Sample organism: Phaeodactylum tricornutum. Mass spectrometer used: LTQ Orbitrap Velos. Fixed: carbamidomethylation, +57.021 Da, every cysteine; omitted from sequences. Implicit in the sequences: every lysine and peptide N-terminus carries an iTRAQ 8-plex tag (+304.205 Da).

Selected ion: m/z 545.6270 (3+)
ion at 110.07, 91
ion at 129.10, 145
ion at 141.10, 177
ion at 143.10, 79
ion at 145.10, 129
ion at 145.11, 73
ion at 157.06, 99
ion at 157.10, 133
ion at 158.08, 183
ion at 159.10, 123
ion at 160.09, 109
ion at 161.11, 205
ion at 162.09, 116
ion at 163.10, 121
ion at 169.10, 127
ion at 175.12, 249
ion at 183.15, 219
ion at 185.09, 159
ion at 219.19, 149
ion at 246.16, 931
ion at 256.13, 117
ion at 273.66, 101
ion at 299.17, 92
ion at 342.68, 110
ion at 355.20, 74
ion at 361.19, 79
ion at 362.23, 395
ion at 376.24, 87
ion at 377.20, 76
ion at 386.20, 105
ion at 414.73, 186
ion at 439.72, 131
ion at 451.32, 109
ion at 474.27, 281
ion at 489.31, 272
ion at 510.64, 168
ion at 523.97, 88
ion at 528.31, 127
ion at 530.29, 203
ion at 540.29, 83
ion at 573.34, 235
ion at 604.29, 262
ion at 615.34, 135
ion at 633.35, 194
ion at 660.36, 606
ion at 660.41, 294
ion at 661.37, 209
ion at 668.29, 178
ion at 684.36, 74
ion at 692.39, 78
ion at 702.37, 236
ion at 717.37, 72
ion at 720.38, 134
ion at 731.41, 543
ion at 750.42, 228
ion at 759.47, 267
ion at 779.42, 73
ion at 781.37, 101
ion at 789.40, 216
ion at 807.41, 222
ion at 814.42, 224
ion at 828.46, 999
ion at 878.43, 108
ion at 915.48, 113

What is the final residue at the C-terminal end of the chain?
R = arginine.

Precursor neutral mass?
In daltons, 1633.859, from (m/z − 1.00728) × 3.

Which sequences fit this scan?
GPSSSSPASVLDAR
Chance of being right: 99%

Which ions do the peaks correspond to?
[(828.46, "y8"), (246.16, "y2"), (660.36, "y6"), (731.41, "y7"), (362.23, "b1"), (474.27, "y4"), (175.12, "y1"), (702.37, "b5-H2O"), (573.34, "y5"), (807.41, "b6"), (789.40, "b6-H2O"), (661.37, "y6 iso1"), (633.35, "b4"), (414.73, "y8 2+"), (141.10, "int(PA-CO)"), (185.09, "int(PS)"), (615.34, "b4-H2O"), (720.38, "b5"), (157.10, "int(PS-CO)"), (528.31, "b3-H2O"), (169.10, "int(PA)"), (256.13, "int(SPA)"), (915.48, "y9"), (361.19, "y3"), (692.39, "a5"), (355.20, "int(PASV)"), (779.42, "a6")]